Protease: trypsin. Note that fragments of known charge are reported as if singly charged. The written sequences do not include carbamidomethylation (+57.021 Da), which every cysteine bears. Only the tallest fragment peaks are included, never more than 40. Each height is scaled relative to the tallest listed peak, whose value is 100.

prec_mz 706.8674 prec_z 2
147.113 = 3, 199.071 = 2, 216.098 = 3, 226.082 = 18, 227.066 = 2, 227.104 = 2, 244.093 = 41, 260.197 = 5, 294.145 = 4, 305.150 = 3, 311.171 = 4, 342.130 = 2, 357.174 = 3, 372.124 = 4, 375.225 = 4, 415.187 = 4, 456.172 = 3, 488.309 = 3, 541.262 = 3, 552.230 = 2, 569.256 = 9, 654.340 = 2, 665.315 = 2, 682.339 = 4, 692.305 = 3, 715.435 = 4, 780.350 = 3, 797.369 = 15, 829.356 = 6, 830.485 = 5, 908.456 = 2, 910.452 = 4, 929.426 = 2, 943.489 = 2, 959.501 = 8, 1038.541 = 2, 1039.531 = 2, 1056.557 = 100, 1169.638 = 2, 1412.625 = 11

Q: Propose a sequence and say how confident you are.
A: ENIPEDNLIDLK
Certainty: confident, 99%

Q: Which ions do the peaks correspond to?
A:
147.113: y1
216.098: a2
226.082: b2-H2O
227.066: b2-NH3
227.104: int(PE)
244.093: b2
260.197: y2
342.130: int(PED)
357.174: b3
375.225: y3
456.172: int(PEDN)
488.309: y4
569.256: int(PEDNL)
682.339: int(PEDNLI)
715.435: y6
959.501: y8
1038.541: y9-H2O
1039.531: y9-NH3
1056.557: y9
1169.638: y10

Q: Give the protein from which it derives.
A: Condensin complex subunit 2 (LOC113498139, A0A7E5VZX5, Trichoplusia ni), residues 266 to 277.

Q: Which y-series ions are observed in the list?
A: y1, y2, y3, y4, y6, y8, y9 and y10.

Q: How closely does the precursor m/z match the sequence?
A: The theoretical m/z is 706.8670, which gives an error of +0.5 ppm.

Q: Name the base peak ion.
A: m/z 1056.557 = y9; the last 9 residues (PEDNLIDLK), charge 1+.